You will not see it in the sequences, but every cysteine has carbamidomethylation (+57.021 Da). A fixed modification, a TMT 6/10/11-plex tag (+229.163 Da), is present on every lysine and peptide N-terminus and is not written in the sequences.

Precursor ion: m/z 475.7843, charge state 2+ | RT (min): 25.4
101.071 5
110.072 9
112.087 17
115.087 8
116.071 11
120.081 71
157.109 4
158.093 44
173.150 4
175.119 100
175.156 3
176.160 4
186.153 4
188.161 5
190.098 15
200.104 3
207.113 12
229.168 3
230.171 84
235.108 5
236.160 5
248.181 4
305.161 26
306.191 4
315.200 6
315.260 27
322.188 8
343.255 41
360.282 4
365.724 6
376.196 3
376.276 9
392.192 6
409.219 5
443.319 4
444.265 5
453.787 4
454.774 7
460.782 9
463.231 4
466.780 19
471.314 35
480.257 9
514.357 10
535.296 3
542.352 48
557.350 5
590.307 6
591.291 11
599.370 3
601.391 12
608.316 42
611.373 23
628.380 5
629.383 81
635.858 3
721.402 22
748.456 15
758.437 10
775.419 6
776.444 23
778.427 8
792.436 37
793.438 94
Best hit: AGLASFR
Confidence in the match: 85%
Alternative assignments: something else [15%]
PTMs: only the fixed ones | Elemental formula: C40[13C]4H72N11[15N]O11 | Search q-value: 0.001 | Precursor neutral mass: 949.554 Da
Marked peaks:
101.071 5 ?
110.072 9 ?
112.087 17 Imm-R-NH3
115.087 8 ?
116.071 11 ?
120.081 71 Imm-F
157.109 4 y1-H2O
158.093 44 y1-NH3
173.150 4 ?
175.119 100 y1
175.156 3 ?
176.160 4 ?
186.153 4 ?
188.161 5 ?
190.098 15 ?
200.104 3 ?
207.113 12 int(SF-CO)
229.168 3 ?
230.171 84 intact tag
235.108 5 int(SF)
236.160 5 ?
248.181 4 ?
305.161 26 y2-NH3
306.191 4 ?
315.200 6 ?
315.260 27 ?
322.188 8 y2
343.255 41 ?
360.282 4 ?
365.724 6 ?
376.196 3 ?
376.276 9 ?
392.192 6 y3-NH3
409.219 5 y3
443.319 4 a3
444.265 5 ?
453.787 4 ?
454.774 7 ?
460.782 9 ?
463.231 4 y4-NH3
466.780 19 prec-H2O²⁺
471.314 35 b3
480.257 9 y4
514.357 10 a4
535.296 3 ?
542.352 48 b4
557.350 5 ?
590.307 6 ?
591.291 11 ?
599.370 3 ?
601.391 12 a5
608.316 42 ?
611.373 23 b5-H2O
628.380 5 ?
629.383 81 b5
635.858 3 ?
721.402 22 ?
748.456 15 a6
758.437 10 b6-H2O
775.419 6 ?
776.444 23 b6
778.427 8 ?
792.436 37 ?
793.438 94 ?

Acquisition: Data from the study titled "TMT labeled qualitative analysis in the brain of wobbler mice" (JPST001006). The sample under study is from Mus musculus. Conditions of this sample: material: brain; tmt mix: wobbler and wild type; fraction: 12. Digestion: trypsin. The peptides were measured on Q Exactive.